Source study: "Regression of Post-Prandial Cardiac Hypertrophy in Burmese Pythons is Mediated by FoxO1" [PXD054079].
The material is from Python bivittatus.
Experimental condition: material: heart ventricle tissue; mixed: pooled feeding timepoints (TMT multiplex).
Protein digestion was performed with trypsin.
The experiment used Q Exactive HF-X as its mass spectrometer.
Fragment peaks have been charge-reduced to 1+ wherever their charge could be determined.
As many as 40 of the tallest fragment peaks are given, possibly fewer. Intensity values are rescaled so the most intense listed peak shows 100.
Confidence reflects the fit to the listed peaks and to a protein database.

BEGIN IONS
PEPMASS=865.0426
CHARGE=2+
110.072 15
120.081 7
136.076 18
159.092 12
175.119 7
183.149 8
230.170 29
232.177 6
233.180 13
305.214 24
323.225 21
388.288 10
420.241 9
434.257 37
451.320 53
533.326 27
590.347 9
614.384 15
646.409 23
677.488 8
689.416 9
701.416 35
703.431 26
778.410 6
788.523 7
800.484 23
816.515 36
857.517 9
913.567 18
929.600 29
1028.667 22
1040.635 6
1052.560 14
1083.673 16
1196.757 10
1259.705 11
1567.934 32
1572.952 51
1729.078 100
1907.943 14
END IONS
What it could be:
1. [+304.2071]-EVLGIIVSYK[+304.2071] (confidence 99%)
Modified residues: a TMTpro tag on the N-terminus and a TMTpro tag on K10; Formula: C69[13C]14H139N13[15N]4O21; Calculated mass: 1728.0683 Da; Mass error: +1.4 ppm; Bonds covered: 9 of 9; Species: Python bivittatus; Order taken from the database: none
What each peak is:
136.076 → imm. Y
305.214 → tag ion
434.257 → b1
451.320 → y1
533.326 → b2
614.384 → y2
646.409 → b3
701.416 → y3
703.431 → b4
788.523 → a5
800.484 → y4
816.515 → b5
913.567 → y5
929.600 → b6
1028.667 → b7
1083.673 → y7
1196.757 → y8
1729.078 → precursor